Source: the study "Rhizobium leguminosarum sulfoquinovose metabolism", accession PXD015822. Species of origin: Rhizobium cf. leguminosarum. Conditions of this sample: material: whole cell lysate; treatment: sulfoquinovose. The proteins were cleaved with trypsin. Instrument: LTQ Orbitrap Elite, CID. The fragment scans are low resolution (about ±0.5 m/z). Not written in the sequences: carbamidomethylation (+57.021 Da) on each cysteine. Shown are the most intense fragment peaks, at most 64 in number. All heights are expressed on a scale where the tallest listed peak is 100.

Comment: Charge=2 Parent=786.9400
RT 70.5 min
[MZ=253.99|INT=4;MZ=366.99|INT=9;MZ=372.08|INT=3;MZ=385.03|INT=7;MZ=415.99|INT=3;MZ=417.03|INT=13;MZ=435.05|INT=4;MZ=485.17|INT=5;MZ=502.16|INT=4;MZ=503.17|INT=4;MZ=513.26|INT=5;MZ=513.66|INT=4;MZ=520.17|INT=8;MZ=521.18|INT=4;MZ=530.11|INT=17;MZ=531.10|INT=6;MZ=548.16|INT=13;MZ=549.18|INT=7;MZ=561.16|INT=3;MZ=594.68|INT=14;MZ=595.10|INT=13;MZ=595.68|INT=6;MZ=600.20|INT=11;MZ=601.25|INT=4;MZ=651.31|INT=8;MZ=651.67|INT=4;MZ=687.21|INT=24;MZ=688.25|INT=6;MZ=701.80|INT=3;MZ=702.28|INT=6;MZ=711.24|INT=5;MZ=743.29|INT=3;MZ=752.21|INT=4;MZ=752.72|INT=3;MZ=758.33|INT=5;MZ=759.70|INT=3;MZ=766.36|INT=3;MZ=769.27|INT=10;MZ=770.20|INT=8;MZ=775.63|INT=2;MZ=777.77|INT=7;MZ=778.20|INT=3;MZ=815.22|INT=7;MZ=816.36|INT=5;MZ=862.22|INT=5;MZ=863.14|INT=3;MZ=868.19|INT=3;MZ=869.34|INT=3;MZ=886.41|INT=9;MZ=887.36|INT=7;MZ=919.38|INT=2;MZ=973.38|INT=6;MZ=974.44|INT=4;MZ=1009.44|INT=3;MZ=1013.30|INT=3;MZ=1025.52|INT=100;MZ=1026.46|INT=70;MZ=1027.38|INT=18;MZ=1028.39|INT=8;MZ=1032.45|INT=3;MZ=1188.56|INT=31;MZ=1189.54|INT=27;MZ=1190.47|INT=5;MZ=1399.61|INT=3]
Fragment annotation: 253.99: b3-18, 366.99: b4-18, 385.03: b4, 415.99: y3, 485.17: y4-18, 503.17: y4, 513.26: y9^2+, 520.17: a5, 530.11: b5-18, 548.16: b5, 594.68: y10^2+, 600.20: y5, 601.25: y5 isotope, 651.31: y11^2+, 687.21: y6, 688.25: y6 isotope, 701.80: y12^2+, 758.33: b7, 777.77: parent-18^2+, 815.22: y7, 886.41: b8, 973.38: b9, 974.44: b9 isotope, 1025.52: y9, 1026.46: y9 isotope, 1188.56: y10, 1189.54: y10 isotope
Proposed sequence: GITIYPIQSPSLQR 0.99
Theoretical neutral mass: 1571.8671 Da
Share of listed intensity explained: 68%
Backbone bonds with an ion: 9 of 13
Residues whose order the peaks leave open: G1-I2, P6-I7, L12-R14